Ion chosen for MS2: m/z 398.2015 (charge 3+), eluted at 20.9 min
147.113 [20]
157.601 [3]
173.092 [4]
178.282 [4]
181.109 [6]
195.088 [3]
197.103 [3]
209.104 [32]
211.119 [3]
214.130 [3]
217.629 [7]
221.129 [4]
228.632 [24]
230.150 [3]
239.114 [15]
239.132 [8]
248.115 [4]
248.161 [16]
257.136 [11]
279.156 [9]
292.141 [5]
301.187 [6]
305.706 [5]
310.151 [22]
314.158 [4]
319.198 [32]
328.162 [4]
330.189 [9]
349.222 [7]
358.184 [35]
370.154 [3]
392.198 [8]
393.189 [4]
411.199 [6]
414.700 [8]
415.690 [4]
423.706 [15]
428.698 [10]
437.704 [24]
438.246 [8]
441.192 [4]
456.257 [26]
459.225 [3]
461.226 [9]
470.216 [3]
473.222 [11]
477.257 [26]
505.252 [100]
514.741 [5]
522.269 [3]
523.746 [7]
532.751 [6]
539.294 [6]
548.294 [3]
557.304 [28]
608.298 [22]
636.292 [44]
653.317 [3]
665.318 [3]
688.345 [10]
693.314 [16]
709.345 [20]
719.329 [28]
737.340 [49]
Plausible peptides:
  [Carbamyl]-GRTFMTHATK (0.85)
Modifications: carbamylation on the N-terminus
Elemental formula: C50H81N17O15S
Calculated monoisotopic mass: 1191.5819 Da
Precursor error: +0.7 ppm
Bonds covered: 8 of 9
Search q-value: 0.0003
Order taken from the database: G1-R2
Peak annotations:
  147.113 y1 +K
  248.161 y2 +T
  319.198 y3 +A
  456.257 y4 +H
  228.632 y4^2+
  557.304 y5 +T
  279.156 y5^2+
  688.345 y6 +M
  257.136 b2 +[Carbamyl]-GR
  358.184 b3 +T
  505.252 b4 +F
  636.292 b5 +M
  737.340 b6 +T
  437.704 b7^2+ +H
  473.222 b8^2+ +A
  523.746 b9^2+ +T
  230.150 y2-18
  301.187 y3-18
  438.246 y4-18
  539.294 y5-18
  719.329 b6-18
  428.698 b7-18^2+
  514.741 b9-18^2+
  330.189 a3
  477.257 a4
  608.298 a5
  709.345 a6
  392.198 p-18^3+
  173.092 internal-AT
  181.109 internal-HA-28
  209.104 internal-HA
  211.119 internal-TH-28
  239.114 internal-TH
  292.141 internal-THA-18
  310.151 internal-THA
  370.154 internal-MTH
  411.199 internal-THAT
  441.192 internal-MTHA

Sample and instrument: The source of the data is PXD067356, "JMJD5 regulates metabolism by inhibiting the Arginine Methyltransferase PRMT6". Organisms in this study: Homo sapiens and Mus musculus. Conditions of this sample: genotype: JMJD5 wild type. For digestion, trypsin was used. Measured on Orbitrap Fusion Lumos (HCD).